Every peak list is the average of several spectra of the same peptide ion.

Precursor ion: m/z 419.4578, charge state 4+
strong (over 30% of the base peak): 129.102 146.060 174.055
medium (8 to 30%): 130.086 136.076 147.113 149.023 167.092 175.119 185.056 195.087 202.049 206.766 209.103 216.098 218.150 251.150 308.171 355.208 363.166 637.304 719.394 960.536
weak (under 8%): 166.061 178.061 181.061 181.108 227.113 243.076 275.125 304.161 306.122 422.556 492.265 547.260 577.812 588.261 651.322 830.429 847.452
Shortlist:
1. SW[Dioxidation]SQGHLQINHHAK 0.99
Modifications: dioxidation on W2; Monoisotopic mass: 1673.8022 Da; From protein: Hydroxycarboxylate dehydrogenase B (hcxB, P30178); Residues: 59-72; Species: Escherichia coli; Order taken from the database: S1-Q4, G5-H6, I9-N10
Fragment assignments:
m/z 129.102: y1-H2O+
m/z 130.086: y1-NH3+
m/z 147.113: y1+
m/z 218.150: y2+
m/z 308.171: int(GHL)
m/z 355.208: y3+
m/z 492.265: y4+
m/z 577.812: y10++
m/z 719.394: y6+
m/z 830.429: y7-NH3+
m/z 847.452: y7+
m/z 960.536: y8+

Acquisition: The material is from Escherichia coli. How were the ions fragmented? By HCD.